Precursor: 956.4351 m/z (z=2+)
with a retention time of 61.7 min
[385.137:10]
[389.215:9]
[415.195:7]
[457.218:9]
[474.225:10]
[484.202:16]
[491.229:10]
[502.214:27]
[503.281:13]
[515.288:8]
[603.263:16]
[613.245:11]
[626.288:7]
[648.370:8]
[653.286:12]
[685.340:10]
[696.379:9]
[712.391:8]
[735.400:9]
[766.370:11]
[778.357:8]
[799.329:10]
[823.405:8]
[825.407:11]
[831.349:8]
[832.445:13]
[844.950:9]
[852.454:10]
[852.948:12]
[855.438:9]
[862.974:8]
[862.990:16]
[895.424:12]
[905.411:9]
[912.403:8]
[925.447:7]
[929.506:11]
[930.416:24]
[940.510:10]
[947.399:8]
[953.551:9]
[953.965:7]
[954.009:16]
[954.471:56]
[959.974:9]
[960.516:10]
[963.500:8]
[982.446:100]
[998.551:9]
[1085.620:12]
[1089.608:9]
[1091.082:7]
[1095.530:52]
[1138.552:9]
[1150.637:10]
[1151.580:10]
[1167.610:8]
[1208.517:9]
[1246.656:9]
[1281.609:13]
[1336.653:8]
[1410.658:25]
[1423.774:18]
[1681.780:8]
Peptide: ETGDVEWISEIYGEER
Probability correct: 99%
Modifications: none; Molecular formula: C83H122N20O32; Theoretical neutral mass: 1910.8534 Da; Backbone bonds with an ion: 8 of 15; Residues whose order the peaks leave open: E1-T2, G3-V5, Y12-R16
Peak identities:
ion	m/z
b4-H2O	385.14
y3-H2O	415.20
b5-H2O	484.20
b5	502.21
b6-H2O	613.25
y5	653.29
y6	766.37
b7-H2O	799.33
y7	895.42
b8-H2O	912.40
b8	930.42
y8	982.45
y9	1095.53
y10	1281.61
y11	1410.66
y14	1681.78

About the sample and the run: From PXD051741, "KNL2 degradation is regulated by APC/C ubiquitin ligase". The sample analysed here came from Arabidopsis thaliana. Sample details: extract: IgG bead affinity purification, in-gel tryptic digest. The protease here was trypsin. Instrument used: maXis.